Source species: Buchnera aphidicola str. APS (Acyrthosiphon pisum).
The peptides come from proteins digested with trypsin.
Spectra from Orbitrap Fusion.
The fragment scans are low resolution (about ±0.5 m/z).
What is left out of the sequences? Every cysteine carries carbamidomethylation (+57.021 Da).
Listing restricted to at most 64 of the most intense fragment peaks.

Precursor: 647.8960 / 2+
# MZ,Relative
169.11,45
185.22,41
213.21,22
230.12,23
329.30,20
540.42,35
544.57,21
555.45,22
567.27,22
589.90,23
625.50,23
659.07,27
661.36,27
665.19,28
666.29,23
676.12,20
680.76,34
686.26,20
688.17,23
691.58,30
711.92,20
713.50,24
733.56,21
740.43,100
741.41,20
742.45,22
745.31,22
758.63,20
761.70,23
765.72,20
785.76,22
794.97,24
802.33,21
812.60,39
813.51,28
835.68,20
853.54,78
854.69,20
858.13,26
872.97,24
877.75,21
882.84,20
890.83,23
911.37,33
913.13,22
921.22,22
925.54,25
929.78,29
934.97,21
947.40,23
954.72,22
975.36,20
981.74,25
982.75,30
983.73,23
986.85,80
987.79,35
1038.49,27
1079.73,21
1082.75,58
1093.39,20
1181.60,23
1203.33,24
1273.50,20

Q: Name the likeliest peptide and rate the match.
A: IVTQLGQILGPR
Estimated confidence: 99%

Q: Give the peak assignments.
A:
y3 329.30
y7 740.43
y8 853.54
y9 981.74
y10 1082.75
y11 1181.60
b2 213.21
a2 185.22
y5 or b5 555.45
y7 13C 741.41
y8 13C 854.69

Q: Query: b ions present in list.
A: b2.

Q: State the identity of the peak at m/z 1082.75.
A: The peak at m/z 1082.75 comes from y10, that is, the last 10 residues (TQLGQILGPR), charge 1+.

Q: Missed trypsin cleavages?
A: Count: 0.

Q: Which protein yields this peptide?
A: Large ribosomal subunit protein uL1 (rplA, P57149), residues 123 to 134.